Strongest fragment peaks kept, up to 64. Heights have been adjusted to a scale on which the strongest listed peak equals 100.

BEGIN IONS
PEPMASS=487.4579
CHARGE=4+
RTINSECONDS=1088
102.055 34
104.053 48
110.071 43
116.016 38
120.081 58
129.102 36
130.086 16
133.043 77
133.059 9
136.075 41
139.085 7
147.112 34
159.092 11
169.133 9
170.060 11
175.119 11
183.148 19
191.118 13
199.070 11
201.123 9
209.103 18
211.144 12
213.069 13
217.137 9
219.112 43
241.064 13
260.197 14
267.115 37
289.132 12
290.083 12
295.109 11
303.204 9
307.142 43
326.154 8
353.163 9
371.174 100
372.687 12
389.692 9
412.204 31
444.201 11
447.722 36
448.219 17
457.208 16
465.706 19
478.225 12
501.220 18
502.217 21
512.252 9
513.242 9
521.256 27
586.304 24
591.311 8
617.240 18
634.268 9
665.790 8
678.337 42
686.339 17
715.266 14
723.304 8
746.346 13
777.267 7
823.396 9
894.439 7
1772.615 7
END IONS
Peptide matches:
1) C[Carbamidomethyl]PLMDC[Carbamidomethyl]EFAHK[Carbamidomethyl]GHC[Carbamidomethyl]K (70%)
Measured neutral mass: 1945.802 Da
Assigned peaks:
102.055	imm(E)
104.053	imm(M)
110.071	imm(H)
120.081	imm(F)
129.102	y1-H2O
130.086	y1-NH3
133.043	a1
147.112	y1
183.148	int PL-CO
191.118	int FA-CO
209.103	int AH
211.144	int PL
219.112	int FA
289.132	y2-H2O
307.142	y2
353.163	b3-H2O
371.174	b3
412.204	y6 2+
444.201	y3
447.722	y7 2+
457.208	int PLMD
501.220	y4
502.217	b4
521.256	y8 2+
617.240	b5
665.790	y10 2+
686.339	y5
723.304	y11 2+
777.267	b6
823.396	y6
894.439	y7

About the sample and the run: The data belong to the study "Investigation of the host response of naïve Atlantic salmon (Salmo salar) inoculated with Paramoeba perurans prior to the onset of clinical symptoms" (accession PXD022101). Sample organism: Salmo salar. Sample details: material: blood serum. Enzymatic digestion was performed using trypsin. Fragmentation: HCD; instrument: Q Exactive.